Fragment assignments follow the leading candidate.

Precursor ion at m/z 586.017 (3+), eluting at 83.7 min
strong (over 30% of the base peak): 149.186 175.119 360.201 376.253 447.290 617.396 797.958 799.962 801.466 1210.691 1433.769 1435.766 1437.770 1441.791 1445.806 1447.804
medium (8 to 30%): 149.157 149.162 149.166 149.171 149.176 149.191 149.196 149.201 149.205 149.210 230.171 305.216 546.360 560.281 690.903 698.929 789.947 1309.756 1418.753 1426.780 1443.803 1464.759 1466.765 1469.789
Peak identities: y1 (175.119); y3 (360.201); y5 (560.281); y8 (1210.691); y9 (1309.756); y10^2+ (690.903); b1 (376.253); b2 (447.290); b3 (546.360); b4 (617.396); b8^2+ (698.929); whole tag (305.216)
Peptide call: [+304.2071]-AAVAFK[+304.2071]AEGQR (0.99)
Backbone bonds with an ion: 7 of 10
Protein match: Tetratricopeptide repeat protein 9B (Ttc9b, Q9D6E4)
Species: Mus musculus

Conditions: Sample species: Mus musculus. Recorded for this sample: strain: Ts65Dn x B6C3F1 offspring; material: cerebral cortex synaptic fraction; extract: Triton-insoluble synaptic fraction. Proteins were proteolysed with trypsin. Acquisition instrument: Orbitrap Fusion.